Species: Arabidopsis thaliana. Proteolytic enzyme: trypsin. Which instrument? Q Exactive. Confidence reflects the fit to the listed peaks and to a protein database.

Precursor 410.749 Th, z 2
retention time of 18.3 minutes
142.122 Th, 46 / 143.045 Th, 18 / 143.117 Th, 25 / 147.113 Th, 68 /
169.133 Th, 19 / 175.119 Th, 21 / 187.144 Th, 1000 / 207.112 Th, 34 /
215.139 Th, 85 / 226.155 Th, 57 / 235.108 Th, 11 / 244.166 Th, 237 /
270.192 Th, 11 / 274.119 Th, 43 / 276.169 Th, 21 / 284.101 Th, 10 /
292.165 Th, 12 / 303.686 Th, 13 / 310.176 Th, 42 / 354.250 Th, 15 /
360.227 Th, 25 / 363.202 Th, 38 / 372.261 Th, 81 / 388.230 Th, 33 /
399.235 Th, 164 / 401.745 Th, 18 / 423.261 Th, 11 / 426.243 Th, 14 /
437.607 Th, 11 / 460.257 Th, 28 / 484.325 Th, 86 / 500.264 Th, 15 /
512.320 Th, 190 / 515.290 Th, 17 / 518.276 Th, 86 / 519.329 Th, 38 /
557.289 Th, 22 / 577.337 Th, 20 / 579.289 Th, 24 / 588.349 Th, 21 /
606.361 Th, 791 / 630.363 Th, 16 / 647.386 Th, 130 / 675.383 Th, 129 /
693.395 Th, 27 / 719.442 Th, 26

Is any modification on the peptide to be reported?
Nope.

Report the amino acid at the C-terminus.
Lysine (K).

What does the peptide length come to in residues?
It has 7 residues.

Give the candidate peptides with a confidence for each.
TISFKPK [0.99]

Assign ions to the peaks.
187.144 is a(2), 606.361 is y(5), 244.166 is y(2), 215.139 is b(2), 372.261 is y(3), 147.113 is y(1), 226.155 is y(2)-H2O, 363.202 is int SFK, 519.329 is y(4), 207.112 is int SF-CO, 460.257 is int SFKP, 719.442 is y(6), 360.227 is y(6)^2, 276.169 is int FK, 588.349 is y(5)-H2O, 577.337 is b(5), 401.745 is precursor-H2O^2, 354.250 is y(3)-H2O, 303.686 is y(5)^2, 235.108 is int SF